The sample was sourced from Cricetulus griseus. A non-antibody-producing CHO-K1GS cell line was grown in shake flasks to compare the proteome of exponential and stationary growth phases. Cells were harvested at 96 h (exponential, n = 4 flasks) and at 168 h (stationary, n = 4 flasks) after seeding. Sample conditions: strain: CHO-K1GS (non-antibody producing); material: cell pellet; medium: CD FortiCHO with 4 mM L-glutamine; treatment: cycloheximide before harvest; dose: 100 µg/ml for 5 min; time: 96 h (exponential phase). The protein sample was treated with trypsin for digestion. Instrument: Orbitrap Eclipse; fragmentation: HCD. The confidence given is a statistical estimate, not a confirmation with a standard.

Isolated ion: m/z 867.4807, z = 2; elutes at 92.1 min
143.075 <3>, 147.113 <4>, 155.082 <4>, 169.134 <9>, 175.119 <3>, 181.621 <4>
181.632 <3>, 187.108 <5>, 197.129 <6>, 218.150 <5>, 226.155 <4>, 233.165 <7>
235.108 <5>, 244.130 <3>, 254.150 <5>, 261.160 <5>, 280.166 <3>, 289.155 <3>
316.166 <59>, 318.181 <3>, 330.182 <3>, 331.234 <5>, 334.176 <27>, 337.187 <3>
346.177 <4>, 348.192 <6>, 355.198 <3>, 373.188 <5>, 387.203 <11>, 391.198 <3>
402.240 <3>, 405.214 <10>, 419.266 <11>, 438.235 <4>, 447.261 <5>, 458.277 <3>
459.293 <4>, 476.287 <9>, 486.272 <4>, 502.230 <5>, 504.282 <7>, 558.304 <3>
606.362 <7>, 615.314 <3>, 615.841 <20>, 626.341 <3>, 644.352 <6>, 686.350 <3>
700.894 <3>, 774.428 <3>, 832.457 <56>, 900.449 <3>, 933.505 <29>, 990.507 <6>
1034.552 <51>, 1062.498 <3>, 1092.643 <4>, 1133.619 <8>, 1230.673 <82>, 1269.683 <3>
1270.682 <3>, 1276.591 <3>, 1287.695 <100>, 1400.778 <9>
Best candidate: VSFLGPVTTPEFQLAK (99%)
Modifications: none | Calculated mass: 1732.9400 Da | Explained intensity: 88% | Bond coverage: 13 of 15 | From protein: Rac GTPase-activating protein 1 (Racgap1, G3HX62) | Residues: 569-584
Fragment assignments: 147.113 = y1+, 155.082 = int GP, 169.134 = int PV-CO, 187.108 = b2+, 197.129 = int PV, 218.150 = y2+, 233.165 = int FL-CO, 235.108 = int SF, 254.150 = int GPV, 261.160 = int FL, 316.166 = b3-H2O+, 318.181 = int FLG, 330.182 = int SFL-H2O, 331.234 = y3+, 334.176 = b3+, 348.192 = int SFL, 355.198 = int GPVT, 405.214 = int SFLG, 419.266 = a4+, 447.261 = b4+, 459.293 = y4+, 476.287 = a5+, 486.272 = b5-H2O+, 502.230 = int PEFQ, 504.282 = b5+, 558.304 = y10-H2O++, 606.362 = y5+, 615.314 = int PEFQL, 615.841 = y11++, 644.352 = y12++, 686.350 = int PEFQLA, 700.894 = y13++, 774.428 = y14++, 832.457 = y7+, 933.505 = y8+, 1034.552 = y9+, 1133.619 = y10+, 1230.673 = y11+, 1269.683 = y12-H2O+, 1270.682 = y12-H2O+ 13C, 1287.695 = y12+, 1400.778 = y13+